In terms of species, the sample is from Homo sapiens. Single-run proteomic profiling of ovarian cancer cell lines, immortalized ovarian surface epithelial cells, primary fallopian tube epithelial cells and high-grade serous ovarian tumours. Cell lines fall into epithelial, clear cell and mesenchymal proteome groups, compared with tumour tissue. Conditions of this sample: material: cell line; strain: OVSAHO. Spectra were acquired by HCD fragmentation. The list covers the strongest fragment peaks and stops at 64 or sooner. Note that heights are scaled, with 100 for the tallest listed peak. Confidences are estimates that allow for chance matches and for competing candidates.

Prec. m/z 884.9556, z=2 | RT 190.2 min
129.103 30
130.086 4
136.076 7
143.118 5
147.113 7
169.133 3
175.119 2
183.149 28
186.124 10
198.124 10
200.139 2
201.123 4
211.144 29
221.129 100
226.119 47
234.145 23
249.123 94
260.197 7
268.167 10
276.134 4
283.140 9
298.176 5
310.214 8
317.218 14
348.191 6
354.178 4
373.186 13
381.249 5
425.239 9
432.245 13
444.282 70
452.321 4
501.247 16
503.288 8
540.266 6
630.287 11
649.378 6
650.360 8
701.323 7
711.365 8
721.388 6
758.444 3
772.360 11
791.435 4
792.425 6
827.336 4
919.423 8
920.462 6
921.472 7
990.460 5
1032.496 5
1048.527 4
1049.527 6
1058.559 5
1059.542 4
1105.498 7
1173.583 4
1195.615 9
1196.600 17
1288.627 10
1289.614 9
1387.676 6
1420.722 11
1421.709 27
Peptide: TFVPQFQEAAFAN(deam)GKL (0.90)
Modified residues: deamidation on N13
Molecular formula: C83H121N19O24
Calculated monoisotopic mass: 1767.8832 Da
Mass error: +7.6 ppm
Backbone bonds with an ion: 12 of 15
Protein: BRISC and BRCA1-A complex member 2 (BABAM2, Q9NXR7)
Protein positions: 368-383
Protein's organism: Homo sapiens
Order not shown by the fragments: T1-F2, P4-Q5, K15-L16
What each peak is:
221.13 → a2
249.12 → b2
260.20 → y2
317.22 → y3
348.19 → b3
373.19 → internal PQF
432.25 → y4
501.25 → internal PQFQ
503.29 → y5
630.29 → internal PQFQE
650.36 → y6
701.32 → internal PQFQEA
711.37 → y13++
721.39 → y7
792.43 → y8
921.47 → y9
1032.50 → y10-NH3
1048.53 → b9
1049.53 → y10
1196.60 → y11
1421.71 → y13